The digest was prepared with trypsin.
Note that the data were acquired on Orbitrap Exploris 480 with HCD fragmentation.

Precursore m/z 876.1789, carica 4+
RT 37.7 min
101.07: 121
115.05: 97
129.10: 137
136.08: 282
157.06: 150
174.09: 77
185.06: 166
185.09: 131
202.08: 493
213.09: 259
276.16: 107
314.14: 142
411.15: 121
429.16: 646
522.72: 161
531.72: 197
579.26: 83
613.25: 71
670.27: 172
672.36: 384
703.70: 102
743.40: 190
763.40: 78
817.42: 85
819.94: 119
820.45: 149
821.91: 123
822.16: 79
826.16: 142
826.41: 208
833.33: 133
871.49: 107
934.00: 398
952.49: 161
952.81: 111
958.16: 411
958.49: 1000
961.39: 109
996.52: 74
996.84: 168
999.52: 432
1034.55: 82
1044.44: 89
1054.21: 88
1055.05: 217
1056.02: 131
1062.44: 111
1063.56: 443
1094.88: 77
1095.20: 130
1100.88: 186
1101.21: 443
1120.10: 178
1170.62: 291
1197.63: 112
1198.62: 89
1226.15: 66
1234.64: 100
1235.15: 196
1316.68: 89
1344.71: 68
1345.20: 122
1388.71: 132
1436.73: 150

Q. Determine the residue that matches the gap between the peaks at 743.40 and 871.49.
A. The interval measures 128.09 and matches lysine (K), residue mass 128.09.

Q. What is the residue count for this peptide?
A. Peptide length = 31 residues.

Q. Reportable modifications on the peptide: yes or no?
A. No modifications to list.

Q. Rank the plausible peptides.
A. SNPDTDPSGYQTLQMLDLAEKYYKAPGLEEK
Estimated confidence: 99%
Runners-up: none close

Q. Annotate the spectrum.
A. {"101.07": "imm Q", "129.10": "y1-H2O", "136.08": "imm Y", "174.09": "a2", "185.06": "b2-NH3", "185.09": "internal PS", "202.08": "b2", "213.09": "internal PD", "276.16": "y2", "314.14": "internal PDT", "429.16": "internal PDTD", "613.25": "internal PDTDPS", "672.36": "y6", "743.40": "y7", "763.40": "y13++", "819.94": "y14++", "820.45": "y14++ iso1", "871.49": "y8", "934.00": "y16++", "958.16": "y25+++", "958.49": "y25+++ iso1", "999.52": "y17++", "1034.55": "y9", "1055.05": "y18-NH3++", "1063.56": "y18++", "1100.88": "y29+++", "1101.21": "y29+++ iso1", "1120.10": "y19++", "1170.62": "y20++", "1197.63": "y10", "1226.15": "y21-NH3++", "1234.64": "y21++", "1344.71": "y23++", "1345.20": "y23++ iso1", "1436.73": "y25++"}

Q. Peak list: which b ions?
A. b2.

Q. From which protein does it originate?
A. Molybdate/tungstate-binding protein WtpA (DEACI_1418, A0A8S0X4U6), residues 180 to 210.

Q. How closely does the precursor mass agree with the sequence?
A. Using the theoretical m/z of 876.1737, one obtains an error of +5.9 ppm.